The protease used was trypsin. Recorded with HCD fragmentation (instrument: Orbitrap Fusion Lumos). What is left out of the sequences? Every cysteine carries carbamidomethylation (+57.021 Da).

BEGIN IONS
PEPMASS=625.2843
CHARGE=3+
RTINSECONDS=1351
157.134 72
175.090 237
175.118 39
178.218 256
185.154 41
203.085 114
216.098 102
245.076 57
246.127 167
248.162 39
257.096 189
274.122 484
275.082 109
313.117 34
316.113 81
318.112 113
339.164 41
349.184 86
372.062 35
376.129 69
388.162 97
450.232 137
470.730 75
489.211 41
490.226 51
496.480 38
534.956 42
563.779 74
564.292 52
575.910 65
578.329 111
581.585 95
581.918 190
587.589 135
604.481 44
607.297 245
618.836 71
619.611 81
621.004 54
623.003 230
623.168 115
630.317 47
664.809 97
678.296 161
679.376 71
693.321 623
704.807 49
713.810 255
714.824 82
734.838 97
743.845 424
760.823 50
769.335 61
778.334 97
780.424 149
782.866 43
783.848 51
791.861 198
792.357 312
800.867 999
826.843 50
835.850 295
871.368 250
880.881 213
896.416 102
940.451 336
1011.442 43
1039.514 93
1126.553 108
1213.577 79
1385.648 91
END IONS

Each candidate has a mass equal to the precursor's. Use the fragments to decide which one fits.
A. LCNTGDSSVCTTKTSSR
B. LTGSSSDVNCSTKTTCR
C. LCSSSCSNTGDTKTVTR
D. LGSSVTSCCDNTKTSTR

Select A (LCNTGDSSVCTTKTSSR). Matched b and y fragment ions: 22 for A, 3 for B, 4 for C and 3 for D.

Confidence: confident
Annotation: {"175.118": "y1", "349.184": "y3", "450.232": "y4", "578.329": "y5", "679.376": "y6", "780.424": "y7", "940.451": "y8", "470.730": "y8++", "1039.514": "y9", "1126.553": "y10", "563.779": "y10++", "1213.577": "y11", "607.297": "y11++", "664.809": "y12++", "1385.648": "y13", "693.321": "y13++", "743.845": "y14++", "800.867": "y15++", "880.881": "y16++", "587.589": "y16+++", "274.122": "b2", "388.162": "b3", "489.211": "b4", "734.838": "y14-H2O++", "791.861": "y15-H2O++", "792.357": "y15-NH3++", "246.127": "a2", "619.611": "precursor-NH3+++", "216.098": "internal-NT", "275.082": "internal-CN", "376.129": "internal-CNT"}